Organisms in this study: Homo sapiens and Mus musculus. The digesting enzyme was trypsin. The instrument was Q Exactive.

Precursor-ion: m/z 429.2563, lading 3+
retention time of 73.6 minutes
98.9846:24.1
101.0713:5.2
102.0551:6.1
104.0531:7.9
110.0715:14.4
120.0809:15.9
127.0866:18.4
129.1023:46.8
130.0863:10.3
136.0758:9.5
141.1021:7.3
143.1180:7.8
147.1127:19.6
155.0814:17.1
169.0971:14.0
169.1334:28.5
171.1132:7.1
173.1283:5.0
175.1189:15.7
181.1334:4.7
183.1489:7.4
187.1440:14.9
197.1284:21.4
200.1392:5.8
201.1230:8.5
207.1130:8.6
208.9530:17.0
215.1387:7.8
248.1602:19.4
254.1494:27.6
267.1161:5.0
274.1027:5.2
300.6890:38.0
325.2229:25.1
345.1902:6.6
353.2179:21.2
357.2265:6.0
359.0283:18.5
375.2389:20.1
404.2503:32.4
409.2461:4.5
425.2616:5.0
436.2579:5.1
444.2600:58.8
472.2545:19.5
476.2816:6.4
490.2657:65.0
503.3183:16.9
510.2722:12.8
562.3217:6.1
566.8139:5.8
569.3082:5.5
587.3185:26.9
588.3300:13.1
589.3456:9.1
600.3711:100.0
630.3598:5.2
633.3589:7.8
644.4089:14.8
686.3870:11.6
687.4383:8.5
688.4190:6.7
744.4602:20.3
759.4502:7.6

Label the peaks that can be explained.
120.0809 → imm. F
129.1023 → y1-H2O
130.0863 → y1-NH3
147.1127 → y1
248.1602 → y2
254.1494 → int PVG
300.6890 → y6^2+
353.2179 → int VPVG
357.2265 → b3-H2O
375.2389 → b3
404.2503 → y4
472.2545 → b4-H2O
490.2657 → b4
503.3183 → y5
569.3082 → b5-H2O
587.3185 → b5
600.3711 → y6
686.3870 → b6

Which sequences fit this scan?
KVFDPVPVGVTK (confidence 0.99)

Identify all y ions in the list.
y1, y2, y4, y5 and y6.

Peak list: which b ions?
b3, b4, b5 and b6.